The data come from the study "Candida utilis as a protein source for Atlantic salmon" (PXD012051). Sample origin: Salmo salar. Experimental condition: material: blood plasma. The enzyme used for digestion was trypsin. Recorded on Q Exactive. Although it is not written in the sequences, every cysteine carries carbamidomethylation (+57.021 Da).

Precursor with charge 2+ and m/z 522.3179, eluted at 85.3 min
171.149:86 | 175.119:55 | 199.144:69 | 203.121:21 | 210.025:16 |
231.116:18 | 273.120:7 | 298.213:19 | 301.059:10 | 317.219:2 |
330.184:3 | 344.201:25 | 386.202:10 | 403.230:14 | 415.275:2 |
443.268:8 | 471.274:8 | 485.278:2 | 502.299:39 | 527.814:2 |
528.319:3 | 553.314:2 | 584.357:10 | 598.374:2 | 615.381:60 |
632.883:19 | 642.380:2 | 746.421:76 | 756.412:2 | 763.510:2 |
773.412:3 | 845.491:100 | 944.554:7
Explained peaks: {"175.119": "y1", "403.230": "y3", "502.299": "y4", "615.381": "y5", "746.421": "y6", "845.491": "y7", "944.554": "y8", "199.144": "b2", "298.213": "b3", "273.120": "y2-NH3", "386.202": "y3-NH3", "171.149": "a2", "203.121": "int(VM-CO)", "231.116": "int(VM)", "330.184": "int(VVM)", "344.201": "int(VML)", "443.268": "int(VVML)"}
Assignment: VVVMLVIDR
Conf.: 0.99
Elemental formula: C47H86N12O12S; Theoretical neutral mass: 1042.6209 Da; Mass error: +0.3 ppm; Matched intensity: 88%; Backbone bonds with an ion: 7 of 8; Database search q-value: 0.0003; Protein: von Willebrand factor (vwf, A0ABM3CDC4); Species: Salmo salar